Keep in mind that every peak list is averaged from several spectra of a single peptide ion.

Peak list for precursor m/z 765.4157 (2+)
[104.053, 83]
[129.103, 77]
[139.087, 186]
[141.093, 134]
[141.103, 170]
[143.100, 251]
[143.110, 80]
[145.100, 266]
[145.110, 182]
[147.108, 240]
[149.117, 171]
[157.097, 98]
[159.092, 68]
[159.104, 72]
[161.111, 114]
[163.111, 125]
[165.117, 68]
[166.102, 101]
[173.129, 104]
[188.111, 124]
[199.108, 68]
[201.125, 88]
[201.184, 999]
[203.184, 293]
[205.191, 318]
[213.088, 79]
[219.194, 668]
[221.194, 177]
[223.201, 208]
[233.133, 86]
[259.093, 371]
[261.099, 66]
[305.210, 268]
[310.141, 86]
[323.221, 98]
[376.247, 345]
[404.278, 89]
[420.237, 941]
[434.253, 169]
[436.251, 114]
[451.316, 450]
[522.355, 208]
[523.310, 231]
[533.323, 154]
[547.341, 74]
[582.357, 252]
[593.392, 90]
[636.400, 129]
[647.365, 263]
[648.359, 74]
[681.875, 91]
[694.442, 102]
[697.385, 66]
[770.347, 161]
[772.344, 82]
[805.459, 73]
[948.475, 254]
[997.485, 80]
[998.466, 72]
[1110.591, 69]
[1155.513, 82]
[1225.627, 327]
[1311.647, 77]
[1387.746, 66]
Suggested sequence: (itraq8)-DINWDMK(itraq8)
Estimated probability: 0.99
Molecular formula: C54[13C]14H108N16[15N]2O19S
Share of listed intensity explained: 25%
Bonds covered: 6 of 6
Protein match: Valine--tRNA ligase (valS, P07118)
Residues: 627-633
Residues the ladder does not order: none
Identified fragments: 451.316 y1 +K(itraq8); 582.357 y2 +M; 697.385 y3 +D; 1110.591 y6 +INW; 420.237 b1 +(itraq8)-D; 533.323 b2 +I; 647.365 b3 +N; 948.475 b5 +WD; 104.053 immonium M; 159.092 immonium W; 305.210 intact tag; 648.359 b3+i

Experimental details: Sampled organism(s): Escherichia coli. Peptide fragmentation: HCD.